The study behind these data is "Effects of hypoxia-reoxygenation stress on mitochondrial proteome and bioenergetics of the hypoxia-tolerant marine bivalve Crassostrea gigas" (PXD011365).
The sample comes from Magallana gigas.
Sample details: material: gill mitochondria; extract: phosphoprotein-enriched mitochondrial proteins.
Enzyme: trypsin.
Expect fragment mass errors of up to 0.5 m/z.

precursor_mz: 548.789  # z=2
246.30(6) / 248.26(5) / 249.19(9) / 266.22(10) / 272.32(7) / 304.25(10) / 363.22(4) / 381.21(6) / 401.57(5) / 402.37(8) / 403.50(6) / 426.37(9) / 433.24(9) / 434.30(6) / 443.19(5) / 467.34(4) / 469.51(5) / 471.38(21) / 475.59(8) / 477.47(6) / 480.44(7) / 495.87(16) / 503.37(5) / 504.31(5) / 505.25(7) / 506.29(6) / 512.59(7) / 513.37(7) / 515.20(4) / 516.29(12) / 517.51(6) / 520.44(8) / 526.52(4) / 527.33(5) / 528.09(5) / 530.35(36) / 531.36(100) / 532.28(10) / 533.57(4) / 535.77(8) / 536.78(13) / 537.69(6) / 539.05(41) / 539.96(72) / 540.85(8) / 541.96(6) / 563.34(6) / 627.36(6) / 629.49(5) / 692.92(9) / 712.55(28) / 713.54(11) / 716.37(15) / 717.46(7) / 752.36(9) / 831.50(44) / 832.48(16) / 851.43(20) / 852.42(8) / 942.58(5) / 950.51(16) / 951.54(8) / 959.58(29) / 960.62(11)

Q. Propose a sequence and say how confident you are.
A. HQDSIGNVVK
Assignment confidence: near certain, 99%
Could also be: none

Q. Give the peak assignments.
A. 246.30 (y2), 248.26 (b2-H2O), 249.19 (b2-NH3), 266.22 (b2), 363.22 (b3-H2O), 381.21 (b3), 426.37 (b8++), 471.38 (y9-H2O++), 516.29 (y5), 539.96 (precursor-H2O++), 563.34 (b5-H2O), 629.49 (y6), 716.37 (y7), 717.46 (y7 M+1), 752.36 (b7), 831.50 (y8), 832.48 (y8 M+1), 851.43 (b8), 852.42 (b8 M+1), 942.58 (y9-NH3), 950.51 (b9), 951.54 (b9 M+1), 959.58 (y9), 960.62 (y9 M+1)

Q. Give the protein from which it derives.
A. Dystrophin (A0A8W8JFQ6), residues 346 to 355; it is shared, with other genes numbering 1.

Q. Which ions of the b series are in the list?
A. b2, b3, b7, b8 and b9.